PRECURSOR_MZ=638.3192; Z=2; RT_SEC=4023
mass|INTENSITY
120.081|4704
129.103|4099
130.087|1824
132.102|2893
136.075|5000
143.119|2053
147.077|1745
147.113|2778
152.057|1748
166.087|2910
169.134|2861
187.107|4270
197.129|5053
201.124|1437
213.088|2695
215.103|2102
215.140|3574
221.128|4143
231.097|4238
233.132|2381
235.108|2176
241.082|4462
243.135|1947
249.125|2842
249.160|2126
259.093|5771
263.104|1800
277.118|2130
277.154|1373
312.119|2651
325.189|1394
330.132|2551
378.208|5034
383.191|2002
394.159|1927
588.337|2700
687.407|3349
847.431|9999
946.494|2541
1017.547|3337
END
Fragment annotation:
147.11	y(1)
588.34	y(5)
687.41	y(6)
847.43	y(7)
1017.55	y(9)
259.09	b(2)
330.13	b(3)
129.10	y(1)-H2O
130.09	y(1)-NH3
241.08	b(2)-H2O
312.12	b(3)-H2O
231.10	a(2)
Putative peptide: EEAVC[Carbamidomethyl]VDNVLK (confidence 99%)
Mods: carbamidomethylation on C5
Calculated monoisotopic mass: 1274.6177 Da
Bond coverage: 6 of 10
Organism: Danio rerio
Order taken from the database: D7-L10

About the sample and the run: Species: Danio rerio. The sample: material: gut; genotype: wild type. Digested with trypsin. How were the spectra acquired? On Orbitrap Exploris 480, using HCD.